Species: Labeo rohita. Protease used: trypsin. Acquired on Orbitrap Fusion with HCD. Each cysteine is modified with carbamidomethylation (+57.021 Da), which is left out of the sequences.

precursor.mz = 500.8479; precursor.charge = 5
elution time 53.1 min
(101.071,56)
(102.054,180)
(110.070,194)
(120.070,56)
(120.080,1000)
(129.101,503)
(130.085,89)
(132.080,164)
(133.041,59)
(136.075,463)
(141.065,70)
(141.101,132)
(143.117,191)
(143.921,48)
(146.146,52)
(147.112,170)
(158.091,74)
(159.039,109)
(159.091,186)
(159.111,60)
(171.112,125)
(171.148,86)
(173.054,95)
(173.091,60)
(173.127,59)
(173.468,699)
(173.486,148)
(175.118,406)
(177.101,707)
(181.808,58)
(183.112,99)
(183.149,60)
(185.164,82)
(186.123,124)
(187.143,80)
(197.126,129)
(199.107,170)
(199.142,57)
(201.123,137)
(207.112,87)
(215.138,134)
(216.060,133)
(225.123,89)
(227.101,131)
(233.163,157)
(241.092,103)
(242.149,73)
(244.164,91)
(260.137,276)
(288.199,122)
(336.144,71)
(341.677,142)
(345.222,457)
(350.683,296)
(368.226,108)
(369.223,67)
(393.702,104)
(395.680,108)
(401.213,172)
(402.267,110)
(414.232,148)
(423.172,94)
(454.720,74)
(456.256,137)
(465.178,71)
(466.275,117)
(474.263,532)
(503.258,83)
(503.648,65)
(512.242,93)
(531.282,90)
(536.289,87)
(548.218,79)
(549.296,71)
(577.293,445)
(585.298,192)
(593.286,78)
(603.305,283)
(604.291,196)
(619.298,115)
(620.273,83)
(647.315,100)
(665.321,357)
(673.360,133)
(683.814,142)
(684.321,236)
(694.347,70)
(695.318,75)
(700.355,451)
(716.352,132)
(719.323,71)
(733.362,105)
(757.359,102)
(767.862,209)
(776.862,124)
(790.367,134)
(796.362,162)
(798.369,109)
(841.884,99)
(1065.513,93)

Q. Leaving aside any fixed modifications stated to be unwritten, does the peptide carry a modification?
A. No, there is none to report.

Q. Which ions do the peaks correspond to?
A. 175.12 [y1] | 288.20 [y2] | 345.22 [y3] | 474.26 [y4] | 603.31 [y5] | 700.36 [y6] | 350.68 [y6(2+)] | 414.23 [b4] | 577.29 [b5] | 619.30 [b11(2+)] | 683.81 [b12(2+)] | 733.36 [b13(2+)] | 776.86 [b14(2+)] | 719.32 [b19(3+)] | 158.09 [y1-NH3] | 456.26 [y4-H2O] | 585.30 [y5-H2O] | 341.68 [y6-H2O(2+)] | 141.10 [b3-H2O(2+)] | 199.11 [b4-NH3(2+)] | 673.36 [b6-NH3] | 767.86 [b14-H2O(2+)] | 841.88 [b15-NH3(2+)] | 549.30 [a5] | 143.12 [internal-VA-CO] | 171.11 [internal-VA] | 227.10 [internal-PE] | 102.05 [imm(E)] | 110.07 [imm(H)] | 120.08 [imm(F)] | 136.08 [imm(Y)] | 684.32 [b12(2+) iso1]

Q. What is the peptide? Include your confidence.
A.
* KVADYIGSEHHEVSFTPEEGIR	99%